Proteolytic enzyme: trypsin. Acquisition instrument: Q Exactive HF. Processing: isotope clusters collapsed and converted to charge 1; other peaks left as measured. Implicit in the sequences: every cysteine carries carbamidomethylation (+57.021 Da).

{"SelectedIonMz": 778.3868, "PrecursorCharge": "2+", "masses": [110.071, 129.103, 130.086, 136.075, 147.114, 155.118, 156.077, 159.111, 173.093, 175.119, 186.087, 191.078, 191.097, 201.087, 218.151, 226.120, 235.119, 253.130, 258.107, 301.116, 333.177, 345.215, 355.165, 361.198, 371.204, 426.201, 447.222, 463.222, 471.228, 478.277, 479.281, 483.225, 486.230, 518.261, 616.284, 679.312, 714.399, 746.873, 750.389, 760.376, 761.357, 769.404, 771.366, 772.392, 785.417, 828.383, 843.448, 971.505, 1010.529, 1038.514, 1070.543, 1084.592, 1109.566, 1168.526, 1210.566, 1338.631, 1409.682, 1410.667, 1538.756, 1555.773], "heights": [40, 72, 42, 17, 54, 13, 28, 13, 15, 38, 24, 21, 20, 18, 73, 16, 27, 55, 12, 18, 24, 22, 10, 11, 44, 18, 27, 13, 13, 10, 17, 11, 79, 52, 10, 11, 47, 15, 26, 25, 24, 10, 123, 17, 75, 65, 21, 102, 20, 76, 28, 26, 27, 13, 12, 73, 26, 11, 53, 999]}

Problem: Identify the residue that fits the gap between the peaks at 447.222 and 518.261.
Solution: The observed gap, 71.039, agrees with the residue mass of alanine (A), 71.037.

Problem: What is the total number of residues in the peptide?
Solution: A total of 15 residues.

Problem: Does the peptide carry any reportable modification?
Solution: None.

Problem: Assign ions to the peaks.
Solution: 147.114: y1, 218.151: y2, 333.177: y3, 447.222: y4, 518.261: y5, 785.417: y8, 1070.543: y11, 371.204: b3, 486.230: b4, 771.366: b7, 828.383: b8, 463.222: b9++, 1038.514: b10, 1109.566: b11, 1338.631: b13, 1409.682: b14, 129.103: y1-H2O, 130.086: y1-NH3, 1168.526: y12-NH3, 1010.529: a10, 1555.773: precursor, 301.116: internal-AND

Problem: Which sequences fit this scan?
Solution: RVDDIGDGPLANDAK (confidence 0.99)